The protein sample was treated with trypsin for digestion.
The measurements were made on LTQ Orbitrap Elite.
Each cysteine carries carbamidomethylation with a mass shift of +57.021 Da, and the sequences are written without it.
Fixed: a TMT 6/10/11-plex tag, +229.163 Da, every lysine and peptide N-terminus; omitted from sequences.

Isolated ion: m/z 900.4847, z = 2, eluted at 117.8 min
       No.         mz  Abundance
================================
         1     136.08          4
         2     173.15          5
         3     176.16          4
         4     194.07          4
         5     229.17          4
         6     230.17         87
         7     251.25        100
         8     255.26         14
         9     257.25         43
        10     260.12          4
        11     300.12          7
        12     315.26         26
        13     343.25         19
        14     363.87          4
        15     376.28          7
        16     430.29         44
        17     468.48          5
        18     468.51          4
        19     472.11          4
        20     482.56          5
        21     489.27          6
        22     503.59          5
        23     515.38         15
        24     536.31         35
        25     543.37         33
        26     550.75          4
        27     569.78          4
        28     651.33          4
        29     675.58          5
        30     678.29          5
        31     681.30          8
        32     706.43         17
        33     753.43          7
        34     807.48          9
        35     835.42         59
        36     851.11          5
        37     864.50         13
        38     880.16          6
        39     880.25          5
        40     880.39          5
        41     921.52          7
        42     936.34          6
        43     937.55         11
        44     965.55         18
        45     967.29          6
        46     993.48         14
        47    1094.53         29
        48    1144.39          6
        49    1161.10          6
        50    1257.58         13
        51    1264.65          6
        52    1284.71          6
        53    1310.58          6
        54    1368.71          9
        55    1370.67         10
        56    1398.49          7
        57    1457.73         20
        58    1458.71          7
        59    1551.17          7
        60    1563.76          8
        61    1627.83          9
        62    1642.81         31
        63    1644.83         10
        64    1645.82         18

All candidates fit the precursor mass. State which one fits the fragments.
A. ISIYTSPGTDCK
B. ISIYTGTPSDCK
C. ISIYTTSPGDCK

Choice B (ISIYTGTPSDCK). In terms of matched b and y ions, the counts are 14 for A, 17 for B and 14 for C.

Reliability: 99%
Annotated peaks: 376.28 y(1); 536.31 y(2); 651.33 y(3); 835.42 y(5); 993.48 y(7); 1094.53 y(8); 1257.58 y(9); 1370.67 y(10); 1457.73 y(11); 343.25 b(1); 430.29 b(2); 543.37 b(3); 706.43 b(4); 807.48 b(5); 864.50 b(6); 965.55 b(7); 1264.65 b(10); 315.26 a(1); 515.38 a(3); 937.55 a(7); 260.12 TGT internal; 300.12 PSD internal; 136.08 imm. Y; 230.17 whole tag